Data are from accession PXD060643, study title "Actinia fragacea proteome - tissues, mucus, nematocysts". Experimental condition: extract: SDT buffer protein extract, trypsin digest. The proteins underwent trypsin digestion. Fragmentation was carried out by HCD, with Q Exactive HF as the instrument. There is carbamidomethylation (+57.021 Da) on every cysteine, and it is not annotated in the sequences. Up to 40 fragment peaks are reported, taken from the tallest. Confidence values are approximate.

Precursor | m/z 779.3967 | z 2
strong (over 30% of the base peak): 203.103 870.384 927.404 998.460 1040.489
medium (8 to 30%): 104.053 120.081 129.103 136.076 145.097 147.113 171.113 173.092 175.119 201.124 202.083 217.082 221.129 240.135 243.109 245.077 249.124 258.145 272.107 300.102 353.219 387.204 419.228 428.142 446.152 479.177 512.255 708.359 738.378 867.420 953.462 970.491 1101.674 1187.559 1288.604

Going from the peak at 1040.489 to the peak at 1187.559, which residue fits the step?
The gap equals 147.070 and corresponds to phenylalanine (F), which has a residue mass of 147.068.

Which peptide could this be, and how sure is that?
IGVTFIGPCTYAMK
ID confidence: confident, 99%

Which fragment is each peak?
147.113 y1, 512.255 y4, 870.384 y7, 927.404 y8, 1040.489 y9, 1187.559 y10, 1288.604 y11, 171.113 b2, 129.103 y1-H2O, 353.219 b4-H2O, 240.135 int GVT-H2O, 258.145 int GVT, 419.228 int TFIG, 104.053 imm M, 120.081 imm F, 136.076 imm Y

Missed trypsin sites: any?
Zero missed sites.

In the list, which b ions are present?
b2.

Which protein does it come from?
Propionyl-CoA carboxylase alpha chain, mitochondrial (LOC116286391, A0A6P8GWY6, Actinia tenebrosa), residues 143 to 156.

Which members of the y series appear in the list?
y1, y4, y7, y8, y9, y10 and y11.